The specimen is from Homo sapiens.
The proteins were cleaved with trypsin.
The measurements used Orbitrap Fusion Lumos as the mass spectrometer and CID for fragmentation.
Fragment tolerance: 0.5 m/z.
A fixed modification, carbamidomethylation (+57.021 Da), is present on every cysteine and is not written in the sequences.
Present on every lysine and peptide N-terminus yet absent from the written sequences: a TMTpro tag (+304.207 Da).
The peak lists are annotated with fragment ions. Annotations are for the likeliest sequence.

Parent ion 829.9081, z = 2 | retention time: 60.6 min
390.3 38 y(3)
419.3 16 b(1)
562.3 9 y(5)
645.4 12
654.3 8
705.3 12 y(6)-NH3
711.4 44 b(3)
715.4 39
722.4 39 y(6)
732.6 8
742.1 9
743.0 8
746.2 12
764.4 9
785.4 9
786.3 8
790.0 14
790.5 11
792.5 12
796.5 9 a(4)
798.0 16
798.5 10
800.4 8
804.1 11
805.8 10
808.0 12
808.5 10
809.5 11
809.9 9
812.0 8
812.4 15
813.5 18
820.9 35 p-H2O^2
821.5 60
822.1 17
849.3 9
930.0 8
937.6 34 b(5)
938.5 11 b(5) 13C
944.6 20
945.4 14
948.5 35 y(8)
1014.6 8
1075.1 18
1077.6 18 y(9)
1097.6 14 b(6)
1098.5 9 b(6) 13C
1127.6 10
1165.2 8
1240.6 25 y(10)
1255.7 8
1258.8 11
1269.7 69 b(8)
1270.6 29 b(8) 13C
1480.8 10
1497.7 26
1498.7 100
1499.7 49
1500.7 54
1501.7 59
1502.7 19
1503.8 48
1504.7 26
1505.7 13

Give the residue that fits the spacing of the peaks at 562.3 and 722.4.
Difference 160.1, in line with cysteine (C) with carbamidomethylation (residue mass 160.0).

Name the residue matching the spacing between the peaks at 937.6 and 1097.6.
It works out to 160.0, which fits cysteine (C) with carbamidomethylation (residue mass 160.0).

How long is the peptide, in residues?
Its length is 11 residues.

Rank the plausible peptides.
NYELLCGDNTR
ID confidence: 99%

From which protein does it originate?
Serotransferrin (TF, Q29443, Bos taurus), residues 245 to 255.

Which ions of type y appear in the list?
y3, y5, y6, y8, y9 and y10.

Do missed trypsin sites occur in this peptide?
No, none.